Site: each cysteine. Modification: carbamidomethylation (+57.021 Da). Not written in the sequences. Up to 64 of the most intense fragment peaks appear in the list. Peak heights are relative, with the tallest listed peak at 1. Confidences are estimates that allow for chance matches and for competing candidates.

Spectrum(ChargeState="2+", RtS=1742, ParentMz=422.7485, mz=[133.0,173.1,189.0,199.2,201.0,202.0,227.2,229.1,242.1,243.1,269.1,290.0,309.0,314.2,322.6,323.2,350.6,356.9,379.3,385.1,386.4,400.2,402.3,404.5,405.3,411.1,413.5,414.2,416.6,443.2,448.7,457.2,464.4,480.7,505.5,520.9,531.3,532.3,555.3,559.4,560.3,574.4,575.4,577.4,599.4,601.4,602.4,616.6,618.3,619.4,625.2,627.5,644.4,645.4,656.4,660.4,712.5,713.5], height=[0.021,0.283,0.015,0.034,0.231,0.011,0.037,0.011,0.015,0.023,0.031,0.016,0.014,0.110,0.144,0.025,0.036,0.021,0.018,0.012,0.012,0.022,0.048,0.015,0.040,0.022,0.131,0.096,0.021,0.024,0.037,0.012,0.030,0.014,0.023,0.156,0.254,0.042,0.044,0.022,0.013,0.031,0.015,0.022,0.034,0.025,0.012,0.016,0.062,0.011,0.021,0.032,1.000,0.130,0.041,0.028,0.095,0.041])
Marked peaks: 133.0 -> y1, 173.1 -> a2, 201.0 -> b2, 314.2 -> b3, 322.6 -> y5++, 402.3 -> y3, 413.5 -> precursor-H2O++, 443.2 -> b4, 531.3 -> y4, 532.3 -> y4 isotope, 599.4 -> b5, 627.5 -> y5-NH3, 644.4 -> y5, 645.4 -> y5 isotope, 712.5 -> b6, 713.5 -> b6 isotope
Peptide call: SLLERLN
Match confidence: confident
Modified residues: none
Elemental formula: C36H65N11O12
Monoisotopic mass: 843.4814 Da
Precursor mass error: +1.2 ppm
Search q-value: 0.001
Protein match: Uncharacterized protein YqeY (yqeY, P54464)
Position in protein: 2-8
Protein's organism: Bacillus subtilis
Peptide ends: one end was not made by the enzyme
Order not shown by the fragments: S1-L2

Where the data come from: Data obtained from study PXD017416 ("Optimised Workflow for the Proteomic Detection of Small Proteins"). Taxonomy: Bacillus subtilis subsp. subtilis str. 168. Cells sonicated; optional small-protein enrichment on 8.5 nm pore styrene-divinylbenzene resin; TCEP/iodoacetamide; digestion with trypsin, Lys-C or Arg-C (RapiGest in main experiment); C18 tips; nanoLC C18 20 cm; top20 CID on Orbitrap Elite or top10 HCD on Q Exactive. Recorded for this sample: strain: 168 trp+; material: cells (intracellular proteins); extract: Lys-C digest; method: LTQ Orbitrap Elite, CID. Proteins were cut into peptides with trypsin. The fragments were produced by CID. Fragments were measured at unit resolution, so match them within 0.5 m/z.